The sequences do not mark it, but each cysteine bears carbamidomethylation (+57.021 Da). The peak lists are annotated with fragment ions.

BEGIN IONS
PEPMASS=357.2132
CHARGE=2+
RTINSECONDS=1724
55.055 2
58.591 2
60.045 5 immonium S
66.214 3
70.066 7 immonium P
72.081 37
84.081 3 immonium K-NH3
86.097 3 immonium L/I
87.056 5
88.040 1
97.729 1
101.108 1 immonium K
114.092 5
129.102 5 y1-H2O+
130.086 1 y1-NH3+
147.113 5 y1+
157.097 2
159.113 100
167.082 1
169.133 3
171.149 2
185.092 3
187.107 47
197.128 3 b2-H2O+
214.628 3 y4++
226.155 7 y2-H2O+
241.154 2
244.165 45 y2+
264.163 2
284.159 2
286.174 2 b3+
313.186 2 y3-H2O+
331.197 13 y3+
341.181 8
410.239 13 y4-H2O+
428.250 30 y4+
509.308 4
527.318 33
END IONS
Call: TLAPSPK
Conf.: very weak
Also possible: SVPSPVK (very weak); SVPSVPK (very weak)

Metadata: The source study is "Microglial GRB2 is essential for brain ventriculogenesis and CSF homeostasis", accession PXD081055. The sample originates from Mus musculus. Conditions of this sample: material: whole brain; genotype: wild type (Grb2 fl/fl control). Protein cleavage by trypsin. For these measurements the instrument was Q Exactive Plus and fragmentation was done by HCD.